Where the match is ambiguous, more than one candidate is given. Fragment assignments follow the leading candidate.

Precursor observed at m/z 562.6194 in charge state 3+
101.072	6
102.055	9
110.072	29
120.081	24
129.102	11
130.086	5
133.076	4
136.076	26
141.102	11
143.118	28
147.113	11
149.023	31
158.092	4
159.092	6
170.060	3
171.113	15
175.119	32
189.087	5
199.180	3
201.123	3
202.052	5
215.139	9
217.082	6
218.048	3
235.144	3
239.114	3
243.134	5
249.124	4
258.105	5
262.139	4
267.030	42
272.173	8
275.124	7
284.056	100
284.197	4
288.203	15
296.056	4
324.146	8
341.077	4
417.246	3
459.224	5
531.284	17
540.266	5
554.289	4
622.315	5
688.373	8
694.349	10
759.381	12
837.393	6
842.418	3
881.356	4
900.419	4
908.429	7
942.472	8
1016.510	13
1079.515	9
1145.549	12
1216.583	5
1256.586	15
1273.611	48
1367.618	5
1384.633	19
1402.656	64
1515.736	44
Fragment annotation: 175.119 is y1 +R | 688.373 is y5 | 459.224 is y7²⁺ +ND | 1016.510 is y8 +V | 1145.549 is y9 +E | 1273.611 is y10 +Q | 1402.656 is y11 +E | 1515.736 is y12 +L | 171.113 is b2 +GL | 284.197 is b3 +L | 158.092 is y1-NH3 | 900.419 is y7-NH3 | 1256.586 is y10-NH3 | 1384.633 is y11-H2O | 143.118 is a2 | 101.072 is immonium Q | 102.055 is immonium E
Peptide matches:
1. GLLEQEVNDREVER	99%
Mods: none
Monoisotopic mass: 1684.8380 Da
Share of listed intensity explained: 39%
Bond coverage: 8 of 13
Protein's organism: Danio rerio
Neutral mass: 1684.836 Da

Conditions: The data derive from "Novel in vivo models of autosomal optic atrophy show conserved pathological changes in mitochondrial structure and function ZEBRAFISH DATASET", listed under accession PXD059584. Material from Danio rerio was analysed. Recorded for this sample: material: larval heads. The digest was prepared with trypsin. Acquisition instrument: Q Exactive. Peaks come from MaxQuant's processed lists, in which most multiply charged fragments are given as 1+.